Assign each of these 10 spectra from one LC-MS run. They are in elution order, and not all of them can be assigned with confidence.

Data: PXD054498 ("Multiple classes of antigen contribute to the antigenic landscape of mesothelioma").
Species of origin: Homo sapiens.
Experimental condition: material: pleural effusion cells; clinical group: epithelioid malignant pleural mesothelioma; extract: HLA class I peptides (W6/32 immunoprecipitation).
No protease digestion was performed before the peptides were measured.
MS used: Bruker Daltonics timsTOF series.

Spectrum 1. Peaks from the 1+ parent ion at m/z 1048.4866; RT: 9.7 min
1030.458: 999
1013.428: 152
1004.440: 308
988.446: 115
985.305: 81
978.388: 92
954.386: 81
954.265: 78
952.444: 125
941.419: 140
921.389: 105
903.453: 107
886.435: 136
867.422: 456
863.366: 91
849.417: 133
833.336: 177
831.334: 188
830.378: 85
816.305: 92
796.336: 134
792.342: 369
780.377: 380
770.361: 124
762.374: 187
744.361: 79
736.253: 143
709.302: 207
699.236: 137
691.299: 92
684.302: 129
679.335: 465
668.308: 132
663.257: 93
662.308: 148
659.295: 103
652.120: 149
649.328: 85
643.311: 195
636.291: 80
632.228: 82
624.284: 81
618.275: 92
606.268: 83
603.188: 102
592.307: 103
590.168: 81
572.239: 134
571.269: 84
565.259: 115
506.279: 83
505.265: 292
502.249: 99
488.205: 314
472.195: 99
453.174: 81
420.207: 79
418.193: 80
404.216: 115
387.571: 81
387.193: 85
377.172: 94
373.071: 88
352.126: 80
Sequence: KQFTSSTSY - near certain, 99%
PTMs: none; Neutral mass: 1047.479 Da; Residues the ladder does not order: K1-Q2
Peak labels: 404.216 is b3 | 505.265 is b4 | 592.307 is b5 | 662.308 is b6-17 | 679.335 is b6 | 762.374 is b7-18 | 780.377 is b7 | 792.342 is y7 | 849.417 is b8-18 | 867.422 is b8 | 1030.458 is p-18

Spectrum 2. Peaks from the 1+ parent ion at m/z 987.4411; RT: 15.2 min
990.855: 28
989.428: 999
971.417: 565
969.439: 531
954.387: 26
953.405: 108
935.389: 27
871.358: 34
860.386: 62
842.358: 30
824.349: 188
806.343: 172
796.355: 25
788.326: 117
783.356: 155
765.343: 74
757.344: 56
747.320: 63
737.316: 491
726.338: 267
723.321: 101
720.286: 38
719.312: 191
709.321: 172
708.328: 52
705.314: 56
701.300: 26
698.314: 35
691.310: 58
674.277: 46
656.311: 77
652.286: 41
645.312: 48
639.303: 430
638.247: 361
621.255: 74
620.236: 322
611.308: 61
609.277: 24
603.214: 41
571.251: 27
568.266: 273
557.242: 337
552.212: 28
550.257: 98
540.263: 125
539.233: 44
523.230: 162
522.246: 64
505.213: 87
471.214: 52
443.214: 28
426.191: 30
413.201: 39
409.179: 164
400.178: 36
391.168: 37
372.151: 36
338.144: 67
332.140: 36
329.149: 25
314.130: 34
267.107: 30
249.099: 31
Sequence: ETTVHASGW - near certain, 99%
PTMs: none; Neutral mass: 986.434 Da; Residues the ladder does not order: E1-T2
Peak labels: 332.140 is b3 | 413.201 is b4-18 | 539.233 is y5-18 | 550.257 is b5-18 | 557.242 is y5 | 568.266 is b5 | 611.308 is a6 | 639.303 is b6 | 656.311 is y6 | 708.328 is b7-18 | 726.338 is b7 | 757.344 is y7 | 765.343 is b8-18 | 783.356 is b8 | 969.439 is p-18

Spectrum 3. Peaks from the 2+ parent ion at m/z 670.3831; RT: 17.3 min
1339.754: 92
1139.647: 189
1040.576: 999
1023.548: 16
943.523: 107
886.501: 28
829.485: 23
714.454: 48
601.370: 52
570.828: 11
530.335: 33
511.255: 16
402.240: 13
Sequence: TVVPGGDLAKVQR - near certain, 99%
PTMs: none; Neutral mass: 1338.752 Da; Residues the ladder does not order: T1-V2, V11-R13
Peak labels: 402.240 is y3 | 530.335 is y4 | 601.370 is y5 | 714.454 is y6 | 829.485 is y7 | 886.501 is y8 | 943.523 is y9 | 1023.548 is y10-17 | 1040.576 is y10 | 1139.647 is y11 | 1339.754 is p

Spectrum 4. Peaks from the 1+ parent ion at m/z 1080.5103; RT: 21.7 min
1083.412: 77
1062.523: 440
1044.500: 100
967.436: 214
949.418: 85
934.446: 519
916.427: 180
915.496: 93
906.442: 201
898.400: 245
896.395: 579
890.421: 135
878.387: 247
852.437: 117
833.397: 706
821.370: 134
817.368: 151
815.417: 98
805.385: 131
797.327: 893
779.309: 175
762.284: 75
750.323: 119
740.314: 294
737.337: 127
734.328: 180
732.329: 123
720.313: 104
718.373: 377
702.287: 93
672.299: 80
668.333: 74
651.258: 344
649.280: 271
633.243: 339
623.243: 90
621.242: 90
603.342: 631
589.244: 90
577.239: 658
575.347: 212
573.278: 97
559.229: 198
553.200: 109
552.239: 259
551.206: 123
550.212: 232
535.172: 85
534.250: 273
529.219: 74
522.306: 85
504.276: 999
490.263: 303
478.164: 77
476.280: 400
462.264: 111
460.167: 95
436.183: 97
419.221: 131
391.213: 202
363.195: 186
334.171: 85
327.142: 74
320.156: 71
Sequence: IAVGYVDDTQ - near certain, 99%
PTMs: none; Neutral mass: 1079.503 Da; Residues the ladder does not order: none
Peak labels: 320.156 is internal VGY | 419.221 is internal VGYV | 460.167 is y4-18 | 476.280 is a5 | 478.164 is y4 | 504.276 is b5 | 559.229 is y5-18 | 575.347 is a6 | 577.239 is y5 | 603.342 is b6 | 718.373 is b7 | 740.314 is y6 | 779.309 is y7-18 | 797.327 is y7 | 833.397 is b8 | 878.387 is y8-18 | 896.395 is y8 | 906.442 is a9 | 916.427 is b9-18 | 934.446 is b9 | 949.418 is y9-18 | 967.436 is y9 | 1062.523 is p-18

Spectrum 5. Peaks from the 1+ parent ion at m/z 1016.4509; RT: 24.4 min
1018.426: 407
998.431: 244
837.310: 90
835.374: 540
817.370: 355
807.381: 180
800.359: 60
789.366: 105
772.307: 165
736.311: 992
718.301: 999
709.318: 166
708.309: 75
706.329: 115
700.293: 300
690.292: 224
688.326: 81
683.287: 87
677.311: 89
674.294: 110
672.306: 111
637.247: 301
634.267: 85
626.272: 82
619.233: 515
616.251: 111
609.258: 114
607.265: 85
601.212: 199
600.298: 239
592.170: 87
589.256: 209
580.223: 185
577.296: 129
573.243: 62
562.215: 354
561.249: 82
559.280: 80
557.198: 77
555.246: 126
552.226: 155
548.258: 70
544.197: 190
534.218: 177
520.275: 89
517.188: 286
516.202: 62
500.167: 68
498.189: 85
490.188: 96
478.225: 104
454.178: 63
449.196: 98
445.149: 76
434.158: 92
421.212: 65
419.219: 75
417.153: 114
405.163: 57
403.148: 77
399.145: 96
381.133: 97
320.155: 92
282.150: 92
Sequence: EEGTYGVVY - near certain, 99%
PTMs: none; Neutral mass: 1015.444 Da; Residues the ladder does not order: E1-T4
Peak labels: 320.155 is internal YGV | 399.145 is b4-18 | 417.153 is b4 | 421.212 is internal TYGV | 552.226 is a5 | 562.215 is b5-18 | 580.223 is b5 | 600.298 is y5 | 619.233 is b6-18 | 637.247 is b6 | 708.309 is a7 | 718.301 is b7-18 | 736.311 is b7 | 807.381 is a8 | 817.370 is b8-18 | 835.374 is b8 | 998.431 is p-18

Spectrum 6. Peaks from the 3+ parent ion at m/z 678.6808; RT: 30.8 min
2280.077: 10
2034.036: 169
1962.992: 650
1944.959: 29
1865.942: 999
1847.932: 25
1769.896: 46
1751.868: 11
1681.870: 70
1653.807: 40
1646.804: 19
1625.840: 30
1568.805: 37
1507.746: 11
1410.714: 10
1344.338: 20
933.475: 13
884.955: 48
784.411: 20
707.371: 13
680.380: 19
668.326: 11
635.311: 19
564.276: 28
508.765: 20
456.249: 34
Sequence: APPSGGPGFLSIERPDSRPP - very likely, 90%
PTMs: none; Neutral mass: 2033.021 Da; Residues the ladder does not order: F9-R14, P15-D16, S17-P20
Peak labels: 456.249 is y4 | 564.276 is b7 | 668.326 is y6 | 707.371 is y12(2+) | 784.411 is y14(2+) | 884.955 is y17(2+) | 933.475 is y18(2+) | 1681.870 is y16 | 1751.868 is y17-17 | 1847.932 is y18-18 | 1865.942 is y18 | 1944.959 is y19-18 | 1962.992 is y19 | 2034.036 is p

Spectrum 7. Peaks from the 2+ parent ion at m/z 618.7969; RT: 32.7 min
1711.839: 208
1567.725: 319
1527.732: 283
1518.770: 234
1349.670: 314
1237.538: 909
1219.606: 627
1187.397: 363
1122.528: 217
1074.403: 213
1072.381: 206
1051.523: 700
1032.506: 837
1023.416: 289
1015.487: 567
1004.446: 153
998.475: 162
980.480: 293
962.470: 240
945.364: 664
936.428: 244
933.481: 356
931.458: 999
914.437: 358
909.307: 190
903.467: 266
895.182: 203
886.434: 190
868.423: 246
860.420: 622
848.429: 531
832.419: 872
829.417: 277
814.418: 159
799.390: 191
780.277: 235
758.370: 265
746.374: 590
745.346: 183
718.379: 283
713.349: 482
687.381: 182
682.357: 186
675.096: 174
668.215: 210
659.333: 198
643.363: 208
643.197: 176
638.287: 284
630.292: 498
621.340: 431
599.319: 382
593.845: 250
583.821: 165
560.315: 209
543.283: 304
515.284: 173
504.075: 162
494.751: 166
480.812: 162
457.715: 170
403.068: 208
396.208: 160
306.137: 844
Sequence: NAADKVNFATW - near certain, 99%
PTMs: none; Neutral mass: 1235.579 Da; Residues the ladder does not order: D4-V6
Peak labels: 306.137 is y2 | 457.715 is b9-17(2+) | 599.319 is b6 | 638.287 is y5 | 713.349 is b7 | 832.419 is a8 | 848.429 is y7-17 | 860.420 is b8 | 903.467 is a9 | 914.437 is b9-17 | 931.458 is b9 | 962.470 is y8-18 | 980.480 is y8 | 1015.487 is b10-17 | 1032.506 is b10 | 1051.523 is y9 | 1122.528 is y10

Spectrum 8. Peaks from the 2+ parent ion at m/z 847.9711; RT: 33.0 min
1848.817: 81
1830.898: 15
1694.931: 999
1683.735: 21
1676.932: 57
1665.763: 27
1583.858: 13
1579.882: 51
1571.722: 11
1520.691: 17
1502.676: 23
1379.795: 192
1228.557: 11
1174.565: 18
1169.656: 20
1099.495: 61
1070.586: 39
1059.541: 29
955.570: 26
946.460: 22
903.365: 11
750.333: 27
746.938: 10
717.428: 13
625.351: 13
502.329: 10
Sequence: DSLPLVDTHSKRTLL - near certain, 99%
PTMs: none; Neutral mass: 1693.928 Da; Residues the ladder does not order: P4-L5, T8-K11, R12-L15
Peak labels: 502.329 is y4 | 625.351 is b6 | 746.938 is y13(2+) | 955.570 is y8 | 1070.586 is y9 | 1169.656 is y10 | 1379.795 is y12 | 1579.882 is y14 | 1694.931 is p

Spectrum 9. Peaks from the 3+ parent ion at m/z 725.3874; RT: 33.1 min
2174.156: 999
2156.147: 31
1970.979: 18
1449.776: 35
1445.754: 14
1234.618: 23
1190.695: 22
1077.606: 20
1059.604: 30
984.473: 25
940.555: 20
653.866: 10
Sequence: IVRLDSQKHIDFSLRSPY - toss-up, 60%
Neutral mass: 2173.140 Da
Peak labels: 940.555 is b8 | 984.473 is y8 | 1059.604 is b9-18 | 1077.606 is b9 | 1190.695 is b10 | 1234.618 is y10 | 2174.156 is p

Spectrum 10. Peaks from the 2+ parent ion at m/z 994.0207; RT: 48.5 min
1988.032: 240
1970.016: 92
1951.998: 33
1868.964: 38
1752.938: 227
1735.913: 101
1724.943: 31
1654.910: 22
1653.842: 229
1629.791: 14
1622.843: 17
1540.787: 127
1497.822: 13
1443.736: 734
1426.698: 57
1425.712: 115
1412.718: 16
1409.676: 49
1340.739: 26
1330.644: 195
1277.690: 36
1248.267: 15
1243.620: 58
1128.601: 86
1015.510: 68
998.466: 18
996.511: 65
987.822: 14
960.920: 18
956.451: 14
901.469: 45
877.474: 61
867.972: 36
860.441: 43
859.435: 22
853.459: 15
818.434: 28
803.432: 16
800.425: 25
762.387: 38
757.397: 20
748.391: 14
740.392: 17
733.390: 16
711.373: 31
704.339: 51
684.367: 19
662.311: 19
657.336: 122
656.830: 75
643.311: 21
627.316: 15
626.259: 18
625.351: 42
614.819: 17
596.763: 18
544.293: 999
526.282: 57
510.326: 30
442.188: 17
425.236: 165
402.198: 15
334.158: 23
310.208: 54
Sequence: SSLNLRETNLDSLPLVDT - near certain, 99%
PTMs: none; Neutral mass: 1986.027 Da; Residues the ladder does not order: S1-N4, L5-E7, D17-T18
Peak labels: 310.208 is internal PLV | 334.158 is y3 | 402.198 is b4 | 425.236 is internal PLVD | 526.282 is y5-18 | 544.293 is y5 | 656.830 is b12-18(2+) | 762.387 is b14-17(2+) | 800.425 is b7 | 818.434 is b15-18(2+) | 859.435 is y8 | 867.972 is b16-18(2+) | 901.469 is b8 | 1015.510 is b9 | 1128.601 is b10 | 1243.620 is b11 | 1330.644 is b12 | 1425.712 is b13-18 | 1426.698 is b13-17 | 1443.736 is b13 | 1540.787 is b14 | 1724.943 is a16 | 1735.913 is b16-17 | 1752.938 is b16